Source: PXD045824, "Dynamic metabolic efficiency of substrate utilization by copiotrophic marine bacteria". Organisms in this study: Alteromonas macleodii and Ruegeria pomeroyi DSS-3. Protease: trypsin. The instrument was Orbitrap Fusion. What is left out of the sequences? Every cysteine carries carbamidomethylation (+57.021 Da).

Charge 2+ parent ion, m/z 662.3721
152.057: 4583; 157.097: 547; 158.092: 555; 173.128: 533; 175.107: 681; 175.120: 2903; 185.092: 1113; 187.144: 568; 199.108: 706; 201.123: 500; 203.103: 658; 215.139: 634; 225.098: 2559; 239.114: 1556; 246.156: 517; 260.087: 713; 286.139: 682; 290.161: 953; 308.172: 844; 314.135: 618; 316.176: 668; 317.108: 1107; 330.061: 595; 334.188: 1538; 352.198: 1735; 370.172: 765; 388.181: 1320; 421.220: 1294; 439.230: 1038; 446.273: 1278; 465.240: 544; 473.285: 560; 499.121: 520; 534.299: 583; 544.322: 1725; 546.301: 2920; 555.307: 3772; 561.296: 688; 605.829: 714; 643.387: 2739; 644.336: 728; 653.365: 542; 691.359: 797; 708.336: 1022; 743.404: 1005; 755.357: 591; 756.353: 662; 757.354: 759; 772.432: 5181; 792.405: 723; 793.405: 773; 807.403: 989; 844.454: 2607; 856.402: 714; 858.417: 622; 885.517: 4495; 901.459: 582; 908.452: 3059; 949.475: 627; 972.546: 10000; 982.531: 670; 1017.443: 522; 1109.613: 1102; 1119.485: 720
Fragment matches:
y1 +R	175.120
y2 +A	246.156
y4 +QV	473.285
y5 +A	544.322
y6 +V	643.387
y7 +E	772.432
y8 +I	885.517
y9 +S	972.546
y10 +H	1109.613
y10++	555.307
y11++ +T	605.829
b2 +LT	215.139
b3 +H	352.198
b4 +S	439.230
y1-NH3	158.092
y10-H2O++	546.301
b3-H2O	334.188
b4-H2O	421.220
b5-H2O	534.299
a2	187.144
parent-H2O++	653.365
int SI-CO	173.128
int SI	201.123
int HS	225.098
int TH	239.114
Candidate: LTHSIEVAQVAR [firm]
Bonds covered: 10 of 11
Protein match: Deoxyguanosinetriphosphate triphosphohydrolase-like protein (SPO2505, Q5LQI5)
Protein positions: 64-75
Precursor neutral mass: 1322.730 Da